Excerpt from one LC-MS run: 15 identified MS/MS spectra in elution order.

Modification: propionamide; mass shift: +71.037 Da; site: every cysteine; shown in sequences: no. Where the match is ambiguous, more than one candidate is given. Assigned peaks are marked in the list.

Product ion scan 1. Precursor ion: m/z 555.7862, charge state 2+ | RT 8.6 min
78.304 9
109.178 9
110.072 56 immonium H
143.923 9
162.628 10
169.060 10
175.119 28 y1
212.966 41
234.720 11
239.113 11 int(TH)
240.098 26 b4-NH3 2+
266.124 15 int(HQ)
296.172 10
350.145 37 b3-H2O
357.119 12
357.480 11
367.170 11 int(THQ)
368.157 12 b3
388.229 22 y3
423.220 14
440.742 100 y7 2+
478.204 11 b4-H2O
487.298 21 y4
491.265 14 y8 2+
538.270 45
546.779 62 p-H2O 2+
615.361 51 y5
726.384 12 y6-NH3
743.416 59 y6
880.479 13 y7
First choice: ETHQQVVNR, 0.99

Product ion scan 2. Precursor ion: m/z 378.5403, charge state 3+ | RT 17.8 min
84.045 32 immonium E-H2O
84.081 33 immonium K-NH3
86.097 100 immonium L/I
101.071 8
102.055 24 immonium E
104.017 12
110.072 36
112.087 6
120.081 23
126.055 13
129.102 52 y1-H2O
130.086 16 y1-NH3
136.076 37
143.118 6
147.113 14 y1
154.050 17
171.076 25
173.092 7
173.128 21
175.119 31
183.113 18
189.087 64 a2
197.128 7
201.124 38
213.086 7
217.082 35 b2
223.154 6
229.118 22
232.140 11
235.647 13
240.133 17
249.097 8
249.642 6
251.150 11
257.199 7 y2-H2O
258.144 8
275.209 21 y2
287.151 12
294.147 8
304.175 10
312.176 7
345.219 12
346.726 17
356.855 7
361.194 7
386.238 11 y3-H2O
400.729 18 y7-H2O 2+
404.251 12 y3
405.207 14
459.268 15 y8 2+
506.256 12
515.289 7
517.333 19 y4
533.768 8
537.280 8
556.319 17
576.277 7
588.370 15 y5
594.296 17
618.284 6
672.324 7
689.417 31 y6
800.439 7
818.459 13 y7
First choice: SEVETAIEKK, 0.99

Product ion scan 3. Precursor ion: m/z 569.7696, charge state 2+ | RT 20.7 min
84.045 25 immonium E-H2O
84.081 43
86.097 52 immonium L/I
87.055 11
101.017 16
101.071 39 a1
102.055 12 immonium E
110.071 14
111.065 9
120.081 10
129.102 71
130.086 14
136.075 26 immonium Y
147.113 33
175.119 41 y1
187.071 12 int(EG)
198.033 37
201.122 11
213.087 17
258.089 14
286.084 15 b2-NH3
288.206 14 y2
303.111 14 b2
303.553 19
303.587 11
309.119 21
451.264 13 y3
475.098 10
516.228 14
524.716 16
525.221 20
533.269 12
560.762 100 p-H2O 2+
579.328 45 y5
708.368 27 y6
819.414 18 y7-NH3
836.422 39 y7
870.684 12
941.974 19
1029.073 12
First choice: QCQEGAYLR, 0.99

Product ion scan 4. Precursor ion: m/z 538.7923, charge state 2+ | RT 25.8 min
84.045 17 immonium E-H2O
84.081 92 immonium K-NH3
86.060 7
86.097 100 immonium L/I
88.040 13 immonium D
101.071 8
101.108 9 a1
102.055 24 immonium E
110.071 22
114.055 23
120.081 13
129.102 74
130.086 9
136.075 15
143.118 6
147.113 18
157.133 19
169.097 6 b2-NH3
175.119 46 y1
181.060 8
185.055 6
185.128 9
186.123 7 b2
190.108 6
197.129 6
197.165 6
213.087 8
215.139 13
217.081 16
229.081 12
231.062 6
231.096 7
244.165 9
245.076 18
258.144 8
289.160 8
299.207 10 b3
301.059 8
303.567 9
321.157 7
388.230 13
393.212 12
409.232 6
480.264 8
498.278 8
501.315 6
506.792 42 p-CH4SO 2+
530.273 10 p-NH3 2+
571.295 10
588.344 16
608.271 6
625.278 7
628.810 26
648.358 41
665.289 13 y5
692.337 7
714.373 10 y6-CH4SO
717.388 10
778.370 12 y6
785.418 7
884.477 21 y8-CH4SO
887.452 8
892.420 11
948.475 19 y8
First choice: KGILEDM(ox)VR, 0.99

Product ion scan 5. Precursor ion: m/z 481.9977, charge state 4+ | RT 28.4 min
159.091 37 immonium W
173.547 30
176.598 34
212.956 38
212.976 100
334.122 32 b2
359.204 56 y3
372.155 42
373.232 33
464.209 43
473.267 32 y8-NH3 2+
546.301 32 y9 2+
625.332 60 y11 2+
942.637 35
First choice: WM(ox)TIQSAEQPHKIPSR, 0.90

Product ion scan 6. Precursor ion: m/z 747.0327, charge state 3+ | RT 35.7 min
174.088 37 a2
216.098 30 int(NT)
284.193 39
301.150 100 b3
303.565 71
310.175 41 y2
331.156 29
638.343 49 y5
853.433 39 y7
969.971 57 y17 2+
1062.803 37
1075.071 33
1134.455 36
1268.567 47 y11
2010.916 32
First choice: NSVVSLKNEGDNENTISQYK, 0.90

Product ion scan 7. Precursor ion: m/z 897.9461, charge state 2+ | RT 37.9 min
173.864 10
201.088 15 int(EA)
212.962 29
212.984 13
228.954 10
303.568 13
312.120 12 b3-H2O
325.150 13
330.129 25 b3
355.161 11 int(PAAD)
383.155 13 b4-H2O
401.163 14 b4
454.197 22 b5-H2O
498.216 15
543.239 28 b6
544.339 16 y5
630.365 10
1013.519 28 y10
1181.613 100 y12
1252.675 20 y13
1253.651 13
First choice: EEAAAAAPAPAADDQGVLK, 0.90

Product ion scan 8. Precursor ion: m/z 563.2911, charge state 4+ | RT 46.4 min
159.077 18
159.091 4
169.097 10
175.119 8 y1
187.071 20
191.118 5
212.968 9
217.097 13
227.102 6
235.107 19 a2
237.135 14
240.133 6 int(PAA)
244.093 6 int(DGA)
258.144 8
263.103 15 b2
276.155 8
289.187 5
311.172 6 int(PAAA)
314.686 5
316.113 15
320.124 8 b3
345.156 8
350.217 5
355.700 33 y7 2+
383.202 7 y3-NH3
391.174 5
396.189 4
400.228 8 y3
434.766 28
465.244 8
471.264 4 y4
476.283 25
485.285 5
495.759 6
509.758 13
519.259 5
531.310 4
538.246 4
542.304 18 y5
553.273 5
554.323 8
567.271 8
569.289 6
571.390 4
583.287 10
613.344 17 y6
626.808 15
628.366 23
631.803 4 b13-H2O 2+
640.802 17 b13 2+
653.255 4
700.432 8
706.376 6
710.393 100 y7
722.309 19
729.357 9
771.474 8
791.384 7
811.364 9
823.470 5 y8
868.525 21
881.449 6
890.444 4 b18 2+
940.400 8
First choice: FDGAVTLTHSGGHFIPAAAPQR, 0.90

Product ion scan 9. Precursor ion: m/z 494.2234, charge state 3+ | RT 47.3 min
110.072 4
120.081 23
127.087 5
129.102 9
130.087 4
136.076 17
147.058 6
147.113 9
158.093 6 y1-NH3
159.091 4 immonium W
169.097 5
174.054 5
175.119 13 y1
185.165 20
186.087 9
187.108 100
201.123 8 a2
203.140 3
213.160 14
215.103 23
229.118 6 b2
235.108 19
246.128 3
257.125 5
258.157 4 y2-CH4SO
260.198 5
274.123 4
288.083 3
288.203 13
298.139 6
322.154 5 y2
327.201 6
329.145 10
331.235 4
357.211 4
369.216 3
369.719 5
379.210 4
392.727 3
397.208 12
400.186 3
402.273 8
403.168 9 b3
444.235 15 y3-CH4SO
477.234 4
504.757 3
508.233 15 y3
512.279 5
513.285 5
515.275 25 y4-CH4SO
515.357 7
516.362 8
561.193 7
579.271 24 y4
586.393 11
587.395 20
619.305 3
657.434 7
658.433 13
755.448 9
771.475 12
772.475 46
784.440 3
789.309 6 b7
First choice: VECVGDDIAWM(ox)R, 0.90
Another precursor seems to contribute: DVNAAIAAIK/2 at m/z 493.29, with 147.113: y1, 215.103: b2, 260.198: y2, 329.145: b3, 331.235: y3, 402.273: y4, 515.357: y5, 586.393: y6, 657.434: y7, 771.475: y8

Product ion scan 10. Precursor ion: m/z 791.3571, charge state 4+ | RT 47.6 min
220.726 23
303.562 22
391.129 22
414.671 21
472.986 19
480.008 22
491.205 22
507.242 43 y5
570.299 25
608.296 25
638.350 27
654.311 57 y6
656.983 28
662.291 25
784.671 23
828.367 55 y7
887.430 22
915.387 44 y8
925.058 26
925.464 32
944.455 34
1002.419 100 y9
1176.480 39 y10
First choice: LPM(ox)PNLKDELHHSGWNTCSSCFGDSTK, 0.90

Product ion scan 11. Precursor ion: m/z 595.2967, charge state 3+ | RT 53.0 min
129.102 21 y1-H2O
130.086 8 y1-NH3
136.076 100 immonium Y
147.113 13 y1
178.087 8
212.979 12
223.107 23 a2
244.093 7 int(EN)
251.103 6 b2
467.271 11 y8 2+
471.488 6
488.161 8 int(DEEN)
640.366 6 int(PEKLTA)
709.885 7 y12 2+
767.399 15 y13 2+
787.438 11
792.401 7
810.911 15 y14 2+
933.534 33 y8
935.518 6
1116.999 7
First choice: YSDEENLPEKLTAFK, 0.90

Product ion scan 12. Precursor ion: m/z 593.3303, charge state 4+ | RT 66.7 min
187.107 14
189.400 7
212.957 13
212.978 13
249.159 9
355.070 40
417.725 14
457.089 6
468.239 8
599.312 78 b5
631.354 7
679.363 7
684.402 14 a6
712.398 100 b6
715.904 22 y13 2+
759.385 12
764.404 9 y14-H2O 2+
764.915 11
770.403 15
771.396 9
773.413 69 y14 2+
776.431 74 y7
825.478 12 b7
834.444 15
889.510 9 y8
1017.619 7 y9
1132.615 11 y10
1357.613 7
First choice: IRAEELLDGIQDKIPSFQGLK, 0.90

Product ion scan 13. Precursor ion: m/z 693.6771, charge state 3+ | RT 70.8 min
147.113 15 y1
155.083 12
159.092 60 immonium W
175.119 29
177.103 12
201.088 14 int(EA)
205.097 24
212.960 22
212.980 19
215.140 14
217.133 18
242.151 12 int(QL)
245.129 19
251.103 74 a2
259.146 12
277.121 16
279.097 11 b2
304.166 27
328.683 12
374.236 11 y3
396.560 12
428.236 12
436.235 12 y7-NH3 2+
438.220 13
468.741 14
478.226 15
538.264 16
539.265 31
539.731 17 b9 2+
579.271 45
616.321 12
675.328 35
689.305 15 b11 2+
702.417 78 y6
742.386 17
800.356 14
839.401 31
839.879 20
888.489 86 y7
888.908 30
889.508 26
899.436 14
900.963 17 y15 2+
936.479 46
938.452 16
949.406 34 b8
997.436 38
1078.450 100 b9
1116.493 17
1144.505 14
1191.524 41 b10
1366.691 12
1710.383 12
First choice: DYADREAQELWSQLQVK, 0.90

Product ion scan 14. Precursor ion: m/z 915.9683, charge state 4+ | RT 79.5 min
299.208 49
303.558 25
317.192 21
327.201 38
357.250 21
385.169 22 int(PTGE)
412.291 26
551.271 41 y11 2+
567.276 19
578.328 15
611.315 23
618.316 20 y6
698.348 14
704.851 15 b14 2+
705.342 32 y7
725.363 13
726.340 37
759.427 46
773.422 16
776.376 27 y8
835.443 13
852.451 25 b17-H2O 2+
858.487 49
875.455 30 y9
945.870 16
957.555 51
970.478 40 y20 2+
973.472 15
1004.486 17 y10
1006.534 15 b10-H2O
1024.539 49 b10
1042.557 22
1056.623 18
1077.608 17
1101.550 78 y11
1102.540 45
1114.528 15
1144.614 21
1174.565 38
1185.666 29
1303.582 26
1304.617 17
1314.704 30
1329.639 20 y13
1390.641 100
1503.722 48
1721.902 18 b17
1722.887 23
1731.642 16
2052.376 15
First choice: GDRPGIDVTLPTGEVTLPGVSGNVDLPEVASGDLEGK, 0.90

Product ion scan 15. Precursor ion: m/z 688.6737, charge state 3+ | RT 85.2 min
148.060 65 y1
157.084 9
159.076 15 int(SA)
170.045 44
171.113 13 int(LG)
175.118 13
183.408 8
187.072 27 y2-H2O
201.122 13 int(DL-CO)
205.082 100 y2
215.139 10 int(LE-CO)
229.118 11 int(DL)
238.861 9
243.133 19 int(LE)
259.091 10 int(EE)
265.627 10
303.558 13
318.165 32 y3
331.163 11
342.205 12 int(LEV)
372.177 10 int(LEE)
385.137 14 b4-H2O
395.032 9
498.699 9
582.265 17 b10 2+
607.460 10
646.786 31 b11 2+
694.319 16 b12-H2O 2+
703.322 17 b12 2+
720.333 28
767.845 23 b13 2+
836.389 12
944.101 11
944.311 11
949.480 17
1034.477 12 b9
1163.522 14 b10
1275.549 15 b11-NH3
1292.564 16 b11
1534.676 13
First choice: EDSAFQKDLEELEVILGE, 0.90

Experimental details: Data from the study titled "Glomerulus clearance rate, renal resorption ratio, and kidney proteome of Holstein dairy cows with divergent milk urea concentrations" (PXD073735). The sample analysed here came from Bos taurus. Conditions of this sample: strain: German Holstein; material: kidney cortex and medulla; medium: total mixed ration, 15% crude protein. The protein sample was treated with trypsin for digestion. Analysis was carried out on Q Exactive HF.